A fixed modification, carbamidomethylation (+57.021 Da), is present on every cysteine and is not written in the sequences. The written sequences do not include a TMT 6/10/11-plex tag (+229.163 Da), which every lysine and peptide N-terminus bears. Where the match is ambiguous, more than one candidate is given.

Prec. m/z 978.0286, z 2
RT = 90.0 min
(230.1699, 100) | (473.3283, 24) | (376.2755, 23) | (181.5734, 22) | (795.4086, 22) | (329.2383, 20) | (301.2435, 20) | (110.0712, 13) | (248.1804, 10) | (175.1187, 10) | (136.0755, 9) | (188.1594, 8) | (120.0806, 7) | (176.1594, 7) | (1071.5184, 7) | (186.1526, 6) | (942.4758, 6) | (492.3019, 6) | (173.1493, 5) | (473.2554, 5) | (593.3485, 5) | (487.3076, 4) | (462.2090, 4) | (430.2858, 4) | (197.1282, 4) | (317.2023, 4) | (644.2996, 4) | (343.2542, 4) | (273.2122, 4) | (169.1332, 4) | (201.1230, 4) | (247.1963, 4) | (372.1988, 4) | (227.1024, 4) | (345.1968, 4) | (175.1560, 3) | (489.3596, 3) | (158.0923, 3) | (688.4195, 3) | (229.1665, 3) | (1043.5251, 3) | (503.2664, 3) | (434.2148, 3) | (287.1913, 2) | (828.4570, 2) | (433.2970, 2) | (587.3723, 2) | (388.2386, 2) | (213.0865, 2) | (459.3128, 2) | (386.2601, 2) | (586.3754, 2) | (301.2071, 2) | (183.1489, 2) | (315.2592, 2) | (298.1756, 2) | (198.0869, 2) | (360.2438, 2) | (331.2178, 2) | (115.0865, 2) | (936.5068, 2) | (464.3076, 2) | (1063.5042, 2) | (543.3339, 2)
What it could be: {"VYTSDFEPVTNPK": "99%"}
Chemical formula: C84[13C]8H141N17[15N]2O27
Theoretical neutral mass: 1954.0453 Da
Intensity explained: 57%
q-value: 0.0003
Source protein: Serine/threonine-protein kinase NLK (Nlk, O54949)
Residues: 450-462
Organism: Mus musculus
Assigned peaks: 230.1699: cleaved tag; 473.3283: y2; 376.2755: y1; 795.4086: b5; 329.2383: b1; 301.2435: a1; 136.0755: immonium Y; 120.0806: immonium F; 1071.5184: b7; 942.4758: b6; 492.3019: b2; 593.3485: b3; 688.4195: y4; 1043.5251: a7; 587.3723: y3; 298.1756: int. PVT; 464.3076: a2

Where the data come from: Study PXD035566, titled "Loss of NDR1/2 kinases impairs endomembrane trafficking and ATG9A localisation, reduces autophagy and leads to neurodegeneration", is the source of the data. Taxon: Mus musculus. Experimental condition: strain: C57BL/6J background; material: hippocampus; time: postnatal day 20; extract: total proteome (phospho-enrichment flow-through), high-pH reversed-phase fraction; tmt mix: 5 control and 5 Ndr1/2 double knockout hippocampi; fraction: high-pH fraction 4. Protease used: trypsin. Instrument: Orbitrap Eclipse; fragmentation: HCD.